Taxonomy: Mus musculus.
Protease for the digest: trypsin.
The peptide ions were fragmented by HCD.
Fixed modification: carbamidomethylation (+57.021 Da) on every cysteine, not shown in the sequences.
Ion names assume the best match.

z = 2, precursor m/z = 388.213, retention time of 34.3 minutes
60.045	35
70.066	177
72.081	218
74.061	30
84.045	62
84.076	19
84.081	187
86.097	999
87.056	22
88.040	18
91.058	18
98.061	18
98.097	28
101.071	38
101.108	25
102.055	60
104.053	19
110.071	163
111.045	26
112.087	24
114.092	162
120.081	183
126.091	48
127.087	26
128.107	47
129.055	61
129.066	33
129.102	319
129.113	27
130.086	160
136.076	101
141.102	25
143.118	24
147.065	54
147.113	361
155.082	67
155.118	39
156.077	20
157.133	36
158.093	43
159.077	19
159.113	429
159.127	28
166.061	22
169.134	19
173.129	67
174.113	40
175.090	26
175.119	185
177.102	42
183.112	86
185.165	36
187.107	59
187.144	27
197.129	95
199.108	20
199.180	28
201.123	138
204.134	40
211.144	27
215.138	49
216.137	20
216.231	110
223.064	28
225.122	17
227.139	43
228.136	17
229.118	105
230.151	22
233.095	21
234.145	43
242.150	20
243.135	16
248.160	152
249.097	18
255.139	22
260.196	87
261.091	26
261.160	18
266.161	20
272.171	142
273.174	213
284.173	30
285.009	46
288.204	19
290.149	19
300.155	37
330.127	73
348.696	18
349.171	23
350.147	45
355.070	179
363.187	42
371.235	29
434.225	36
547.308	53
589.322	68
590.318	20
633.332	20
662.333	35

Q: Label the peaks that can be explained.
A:
74.06: Imm-T
84.08: Imm-K-NH3
86.10: Imm-L/I
88.04: Imm-D
101.11: Imm-K
129.10: y1-H2O
130.09: y1-NH3
147.11: y1
201.12: a2
229.12: b2
230.15: y2-H2O
248.16: y2
300.16: DLA internal
363.19: y3
434.23: y4
547.31: y5
662.33: y6

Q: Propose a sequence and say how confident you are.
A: LDLADTK (99%)